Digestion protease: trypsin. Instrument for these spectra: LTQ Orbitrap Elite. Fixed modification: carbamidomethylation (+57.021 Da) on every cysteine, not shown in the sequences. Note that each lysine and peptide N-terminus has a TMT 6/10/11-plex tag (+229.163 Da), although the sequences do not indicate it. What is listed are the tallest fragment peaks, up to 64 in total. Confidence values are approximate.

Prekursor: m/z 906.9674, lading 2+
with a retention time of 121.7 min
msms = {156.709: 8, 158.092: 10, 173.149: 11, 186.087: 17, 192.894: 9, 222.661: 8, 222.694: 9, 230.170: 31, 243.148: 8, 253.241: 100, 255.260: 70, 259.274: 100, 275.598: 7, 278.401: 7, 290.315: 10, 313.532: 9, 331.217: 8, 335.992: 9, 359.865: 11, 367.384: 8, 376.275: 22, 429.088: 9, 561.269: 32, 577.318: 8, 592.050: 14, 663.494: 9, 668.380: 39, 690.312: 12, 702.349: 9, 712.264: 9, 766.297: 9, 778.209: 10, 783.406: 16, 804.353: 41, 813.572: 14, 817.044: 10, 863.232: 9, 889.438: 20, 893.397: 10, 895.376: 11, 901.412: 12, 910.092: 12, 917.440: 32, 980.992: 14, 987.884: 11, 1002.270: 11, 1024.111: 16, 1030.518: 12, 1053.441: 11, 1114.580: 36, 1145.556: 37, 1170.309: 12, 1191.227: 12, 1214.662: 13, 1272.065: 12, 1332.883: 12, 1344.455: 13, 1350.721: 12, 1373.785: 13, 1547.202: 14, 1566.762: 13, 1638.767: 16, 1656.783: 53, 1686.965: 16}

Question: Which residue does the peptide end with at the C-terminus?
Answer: K = lysine.

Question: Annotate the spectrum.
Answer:
| m/z | ion |
|---|---|
| 230.170 | tag ion |
| 331.217 | b1 |
| 376.275 | y1 |
| 561.269 | b3 |
| 668.380 | y3 |
| 690.312 | b4 |
| 783.406 | y4 |
| 804.353 | b5 |
| 889.438 | a6 |
| 917.440 | b6 |
| 1030.518 | b7 |
| 1145.556 | b8 |

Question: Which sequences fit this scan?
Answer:
1. TDDENIIDYEK, 99%

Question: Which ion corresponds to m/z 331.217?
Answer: It is b1 at m/z 331.217: the first residue (T), charge 1+.

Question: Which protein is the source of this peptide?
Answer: Calmodulin (MGAL_10B060266, A0A8B6C2H4), residues 185 to 195.

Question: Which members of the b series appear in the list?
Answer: b1, b3, b4, b5, b6, b7 and b8.

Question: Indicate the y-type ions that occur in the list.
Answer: y1, y3 and y4.